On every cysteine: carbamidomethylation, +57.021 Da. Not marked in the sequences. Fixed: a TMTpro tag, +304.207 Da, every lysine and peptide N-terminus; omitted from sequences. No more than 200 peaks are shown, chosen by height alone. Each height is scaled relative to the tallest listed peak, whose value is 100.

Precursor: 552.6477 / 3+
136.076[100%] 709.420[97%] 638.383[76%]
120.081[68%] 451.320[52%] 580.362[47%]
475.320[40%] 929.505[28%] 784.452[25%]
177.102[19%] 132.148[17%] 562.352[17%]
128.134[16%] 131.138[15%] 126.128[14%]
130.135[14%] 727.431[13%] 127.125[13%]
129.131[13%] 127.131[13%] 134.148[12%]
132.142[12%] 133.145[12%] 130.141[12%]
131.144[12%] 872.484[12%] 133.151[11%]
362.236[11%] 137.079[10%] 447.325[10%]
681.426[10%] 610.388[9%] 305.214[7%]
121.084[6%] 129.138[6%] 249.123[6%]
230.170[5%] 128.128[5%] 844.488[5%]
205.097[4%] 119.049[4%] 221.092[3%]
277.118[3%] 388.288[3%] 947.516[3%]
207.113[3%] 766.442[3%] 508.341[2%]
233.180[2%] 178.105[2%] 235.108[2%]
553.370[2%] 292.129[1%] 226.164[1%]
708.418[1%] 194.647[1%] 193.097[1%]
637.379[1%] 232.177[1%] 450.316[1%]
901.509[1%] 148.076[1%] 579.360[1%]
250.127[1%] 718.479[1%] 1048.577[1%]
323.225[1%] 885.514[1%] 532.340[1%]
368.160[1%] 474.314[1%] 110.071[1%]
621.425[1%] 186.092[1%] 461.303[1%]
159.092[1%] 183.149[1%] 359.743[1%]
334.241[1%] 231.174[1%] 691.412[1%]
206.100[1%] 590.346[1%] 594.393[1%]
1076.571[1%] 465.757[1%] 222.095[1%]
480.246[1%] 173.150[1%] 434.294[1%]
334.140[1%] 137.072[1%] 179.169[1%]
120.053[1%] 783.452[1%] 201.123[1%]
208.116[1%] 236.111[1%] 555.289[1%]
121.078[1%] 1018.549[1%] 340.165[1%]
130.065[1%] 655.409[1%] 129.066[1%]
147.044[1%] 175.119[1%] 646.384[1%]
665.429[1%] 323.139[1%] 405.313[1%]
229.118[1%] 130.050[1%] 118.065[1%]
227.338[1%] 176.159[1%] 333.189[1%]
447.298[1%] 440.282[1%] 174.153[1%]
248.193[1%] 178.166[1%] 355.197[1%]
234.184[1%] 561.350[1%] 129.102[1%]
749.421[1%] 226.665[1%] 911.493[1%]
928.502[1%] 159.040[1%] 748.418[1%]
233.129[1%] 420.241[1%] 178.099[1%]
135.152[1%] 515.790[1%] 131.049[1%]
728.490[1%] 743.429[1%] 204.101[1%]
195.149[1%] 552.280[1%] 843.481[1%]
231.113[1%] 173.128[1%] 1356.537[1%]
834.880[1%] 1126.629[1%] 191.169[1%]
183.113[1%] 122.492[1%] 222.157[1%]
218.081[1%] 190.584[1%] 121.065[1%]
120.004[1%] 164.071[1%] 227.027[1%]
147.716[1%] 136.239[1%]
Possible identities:
* GIYAYGFEK | 99%
Formula: C67[13C]14H120N12[15N]4O20 | Theoretical neutral mass: 1654.9216 Da | Order not shown by the fragments: none
Peaks accounted for: 136.08 -> immonium Y; 709.42 -> b4; 638.38 -> b3; 120.08 -> immonium F; 451.32 -> y1; 580.36 -> y2; 475.32 -> b2; 929.51 -> b6; 784.45 -> y4; 177.10 -> internal GF-CO; 132.15 -> reporter ion; 562.35 -> y2-H2O; 128.13 -> reporter ion; 131.14 -> reporter ion; 126.13 -> reporter ion; 130.14 -> reporter ion; 727.43 -> y3; 127.13 -> reporter ion; 129.13 -> reporter ion; 127.13 -> reporter ion; 134.15 -> reporter ion; 132.14 -> reporter ion; 133.15 -> reporter ion; 130.14 -> reporter ion; 131.14 -> reporter ion; 872.48 -> b5; 133.15 -> reporter ion; 362.24 -> b1; 137.08 -> immonium Y M+1; 447.33 -> a2; 681.43 -> a4; 610.39 -> a3; 305.21 -> whole tag; 121.08 -> immonium F M+1; 129.14 -> reporter ion; 249.12 -> internal FE-CO; 128.13 -> reporter ion; 844.49 -> a5; 205.10 -> internal GF; 221.09 -> internal YG; 277.12 -> internal FE; 947.52 -> y5; 207.11 -> internal YA-CO; 766.44 -> y4-H2O; 178.11 -> internal GF-CO M+1; 235.11 -> internal YA; 292.13 -> internal AYG; 226.16 -> y1 2+; 193.10 -> internal YG-CO; 901.51 -> a6; 250.13 -> internal FE-CO M+1; 1048.58 -> a7; 368.16 -> internal YGF; 334.24 -> a1; 691.41 -> b4-H2O; 206.10 -> internal GF M+1; 1076.57 -> b7; 222.10 -> internal YG M+1; 434.29 -> y1-NH3; 334.14 -> internal GFE; 208.12 -> internal YA-CO M+1; 236.11 -> internal YA M+1; 1018.55 -> y6; 226.67 -> y1 2+ M+1; 911.49 -> b6-H2O; 135.15 -> reporter ion

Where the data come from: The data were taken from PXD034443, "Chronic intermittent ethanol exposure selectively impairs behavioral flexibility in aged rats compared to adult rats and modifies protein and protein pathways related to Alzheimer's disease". The biological source of the sample is Rattus norvegicus. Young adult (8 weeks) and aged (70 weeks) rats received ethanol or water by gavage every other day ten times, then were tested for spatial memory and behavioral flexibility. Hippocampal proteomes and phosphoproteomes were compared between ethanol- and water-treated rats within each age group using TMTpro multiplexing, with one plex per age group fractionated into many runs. Recorded for this sample: material: hippocampus; time: young adult (8 weeks old at start); tmt mix: ethanol gavage and water gavage rats; fraction: 11. The sample was digested using trypsin. Spectrometer: Q Exactive HF.